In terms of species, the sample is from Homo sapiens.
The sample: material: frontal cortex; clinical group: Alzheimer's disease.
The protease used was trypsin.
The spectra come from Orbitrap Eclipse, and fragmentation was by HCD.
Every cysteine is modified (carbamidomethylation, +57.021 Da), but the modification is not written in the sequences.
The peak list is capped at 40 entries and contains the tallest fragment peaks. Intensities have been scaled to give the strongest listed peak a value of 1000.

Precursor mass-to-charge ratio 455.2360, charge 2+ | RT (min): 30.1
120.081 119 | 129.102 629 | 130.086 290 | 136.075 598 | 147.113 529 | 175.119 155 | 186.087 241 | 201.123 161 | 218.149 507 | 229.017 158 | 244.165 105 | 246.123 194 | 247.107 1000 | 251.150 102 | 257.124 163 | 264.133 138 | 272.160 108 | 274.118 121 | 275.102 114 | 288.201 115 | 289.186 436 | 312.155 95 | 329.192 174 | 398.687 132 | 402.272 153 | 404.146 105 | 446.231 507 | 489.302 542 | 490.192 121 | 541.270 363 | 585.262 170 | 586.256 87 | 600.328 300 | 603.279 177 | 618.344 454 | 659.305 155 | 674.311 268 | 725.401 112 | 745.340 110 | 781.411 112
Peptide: QYESLAAK (confidence 95%)
Mass error: -3.2 ppm
Fragment assignments:
y1-H2O	129.10
y1-NH3	130.09
imm Y	136.08
y1	147.11
y2-NH3	201.12
y2	218.15
a2	264.13
y3-NH3	272.16
b2-H2O	274.12
b2-NH3	275.10
y3	289.19
y4	402.27
b3-NH3	404.15
precursor-H2O++	446.23
y5	489.30
b4-H2O	490.19
y6-H2O	600.33
b5-H2O	603.28
y6	618.34
b6-H2O	674.31
y7	781.41